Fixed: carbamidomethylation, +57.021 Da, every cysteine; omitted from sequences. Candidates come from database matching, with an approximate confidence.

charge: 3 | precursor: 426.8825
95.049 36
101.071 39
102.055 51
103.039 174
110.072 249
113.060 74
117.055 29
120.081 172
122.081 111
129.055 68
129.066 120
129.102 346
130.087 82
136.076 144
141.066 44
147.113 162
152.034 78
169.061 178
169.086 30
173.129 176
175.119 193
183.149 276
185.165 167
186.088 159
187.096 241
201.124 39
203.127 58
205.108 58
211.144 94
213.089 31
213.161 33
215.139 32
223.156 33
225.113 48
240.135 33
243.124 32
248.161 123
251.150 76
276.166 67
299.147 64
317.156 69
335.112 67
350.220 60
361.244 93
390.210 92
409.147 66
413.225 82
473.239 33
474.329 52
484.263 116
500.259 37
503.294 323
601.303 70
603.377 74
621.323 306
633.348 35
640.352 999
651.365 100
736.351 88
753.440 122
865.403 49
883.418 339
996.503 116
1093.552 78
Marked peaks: 175.119 = y1, 276.166 = y2, 413.225 = y3, 484.263 = y4, 621.323 = y5, 736.351 = y6, 883.418 = y7, 996.503 = y8, 1093.552 = y9, 186.088 = b2, 865.403 = y7-H2O, 169.061 = b2-NH3, 473.239 = int(PIFD), 101.071 = Q immonium, 110.072 = H immonium, 120.081 = F immonium
First choice: GQPIFDHAHTR
P(correct): 0.99
Mods: none
Formula: C56H83N19O16
Share of listed intensity explained: 29%
Backbone bonds with an ion: 9 of 10
From protein: Translation machinery-associated protein 16 (TMA16, Q08687)
Protein's organism: Saccharomyces cerevisiae
Observed mass: 1277.626 Da

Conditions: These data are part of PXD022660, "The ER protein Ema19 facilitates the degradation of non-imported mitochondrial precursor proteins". The study covers Chlamydomonas reinhardtii and Saccharomyces cerevisiae. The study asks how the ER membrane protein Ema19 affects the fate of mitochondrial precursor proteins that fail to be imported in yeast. Sample conditions: material: cell lysate; medium: full medium with 2% glucose; extract: GFP-Trap co-immunoprecipitation, on-bead tryptic digest. Protein digestion was performed with trypsin. The experiment used Q Exactive HF as its mass spectrometer. Peaks come from MaxQuant's processed lists, in which most multiply charged fragments are given as 1+.